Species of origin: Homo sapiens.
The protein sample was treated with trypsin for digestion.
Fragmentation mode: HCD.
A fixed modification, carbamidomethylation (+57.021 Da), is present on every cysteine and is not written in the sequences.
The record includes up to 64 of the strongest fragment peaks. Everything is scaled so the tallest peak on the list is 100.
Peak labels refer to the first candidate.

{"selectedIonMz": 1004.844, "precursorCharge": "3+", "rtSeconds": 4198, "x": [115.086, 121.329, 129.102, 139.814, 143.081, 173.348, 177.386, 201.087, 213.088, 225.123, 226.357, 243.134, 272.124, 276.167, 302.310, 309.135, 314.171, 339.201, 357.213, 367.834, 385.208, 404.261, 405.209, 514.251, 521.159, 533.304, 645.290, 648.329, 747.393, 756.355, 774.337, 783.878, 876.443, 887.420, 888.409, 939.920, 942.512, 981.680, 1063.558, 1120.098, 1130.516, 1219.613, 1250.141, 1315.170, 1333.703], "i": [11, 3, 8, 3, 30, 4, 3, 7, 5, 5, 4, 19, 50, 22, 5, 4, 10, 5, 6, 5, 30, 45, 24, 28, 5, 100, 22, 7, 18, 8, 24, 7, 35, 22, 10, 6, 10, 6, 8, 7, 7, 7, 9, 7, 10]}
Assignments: y4 (533.304), b3 (272.124), y3 (404.261), y7 (876.443), b2 (143.081), b4 (385.208), b5 (514.251), b7 (774.337), b8 (887.420), b6 (645.290), internal EL (243.134), y6 (747.393), a2 (115.086), internal AEL (314.171), y11 (1333.703), y21 2+ (1250.141), y18 2+ (1063.558), y1-H2O (129.102), internal AE (201.087), b14 2+ (783.878), y5 (648.329), y19 2+ (1120.098), a4 (357.213), internal EL-H2O (225.123)
Sequence: AAELEMELNEHSLVIDTLKEVDETRK
Reliability: confident
Protein match: Prefoldin subunit 2 (PFDN2, Q9UHV9) | Organism: Homo sapiens | Neutral mass: 3011.510 Da